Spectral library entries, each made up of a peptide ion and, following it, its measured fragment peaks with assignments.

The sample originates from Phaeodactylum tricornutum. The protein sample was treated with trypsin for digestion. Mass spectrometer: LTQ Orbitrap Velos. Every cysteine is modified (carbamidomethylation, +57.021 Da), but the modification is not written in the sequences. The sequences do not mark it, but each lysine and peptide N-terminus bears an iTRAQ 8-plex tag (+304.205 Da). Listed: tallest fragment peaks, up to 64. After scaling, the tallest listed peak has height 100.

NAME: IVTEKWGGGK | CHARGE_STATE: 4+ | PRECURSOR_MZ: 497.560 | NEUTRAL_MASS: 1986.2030
102.055 = 10 [imm E]
110.071 = 20
130.065 = 11
136.075 = 17
141.094 = 15
147.109 = 13
153.108 = 12
159.092 = 52 [imm W]
161.111 = 13
163.111 = 7
175.119 = 8
201.184 = 8
203.183 = 10
219.194 = 16
221.194 = 20
254.671 = 9 [y2++]
300.702 = 8
305.209 = 37 [whole tag]
329.195 = 10
337.691 = 12
372.712 = 10
381.714 = 8
388.281 = 7
404.734 = 8 [y5++]
418.292 = 75 [b1+]
420.232 = 8
433.269 = 10
442.277 = 8
451.316 = 45 [y1+]
474.960 = 8
480.299 = 10
481.947 = 16
482.283 = 32
490.943 = 11
508.334 = 18 [y2+]
517.360 = 28 [b2+]
538.347 = 42
543.785 = 7
565.358 = 35 [y3+]
576.381 = 8
589.878 = 22
590.376 = 100 [b5++]
596.331 = 9
600.400 = 13 [b3-H2O+]
618.411 = 9 [b3+]
620.881 = 21 [y6++]
621.341 = 9
622.378 = 75 [y4+]
647.400 = 10
651.436 = 11
667.366 = 11
683.417 = 13 [b6++]
685.400 = 11 [y7++]
692.384 = 27
735.922 = 16 [y8++]
762.424 = 17
764.482 = 8
780.436 = 20
808.457 = 20 [y5+]
821.462 = 8
831.435 = 7
839.454 = 22
875.514 = 8
893.522 = 18
//
Chance of being right: 0.99